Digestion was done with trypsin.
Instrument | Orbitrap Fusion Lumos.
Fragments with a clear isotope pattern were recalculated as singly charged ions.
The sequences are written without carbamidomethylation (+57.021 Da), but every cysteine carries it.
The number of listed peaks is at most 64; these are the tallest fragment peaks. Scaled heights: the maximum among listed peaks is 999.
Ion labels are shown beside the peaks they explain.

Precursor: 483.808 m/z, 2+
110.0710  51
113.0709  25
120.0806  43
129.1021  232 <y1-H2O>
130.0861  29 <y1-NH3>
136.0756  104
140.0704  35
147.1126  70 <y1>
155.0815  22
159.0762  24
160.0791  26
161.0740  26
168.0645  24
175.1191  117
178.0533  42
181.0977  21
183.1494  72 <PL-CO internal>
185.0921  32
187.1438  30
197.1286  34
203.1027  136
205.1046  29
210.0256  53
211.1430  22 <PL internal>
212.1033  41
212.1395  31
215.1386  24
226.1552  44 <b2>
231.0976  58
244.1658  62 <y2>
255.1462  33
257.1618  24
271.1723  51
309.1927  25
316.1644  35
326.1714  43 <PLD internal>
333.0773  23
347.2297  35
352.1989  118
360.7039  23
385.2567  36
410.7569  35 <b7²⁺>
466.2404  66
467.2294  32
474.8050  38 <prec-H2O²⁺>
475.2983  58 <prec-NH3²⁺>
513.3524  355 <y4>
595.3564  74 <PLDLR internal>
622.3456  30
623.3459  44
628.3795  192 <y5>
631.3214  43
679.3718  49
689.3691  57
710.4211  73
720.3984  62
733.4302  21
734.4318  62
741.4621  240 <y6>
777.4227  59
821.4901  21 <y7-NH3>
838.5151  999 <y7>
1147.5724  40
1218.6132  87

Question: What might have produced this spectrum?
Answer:
#1 KPLDLRPK (99%)

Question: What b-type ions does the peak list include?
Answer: b2 and b7.

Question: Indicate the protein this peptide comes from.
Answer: Large ribosomal subunit protein uL29 (Rpl35, Q6ZWV7), residues 79 to 86.

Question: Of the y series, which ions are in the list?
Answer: y1, y2, y4, y5, y6 and y7.

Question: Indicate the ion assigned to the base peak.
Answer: m/z 838.5151 = y7; the last 7 residues (PLDLRPK), charge 1+.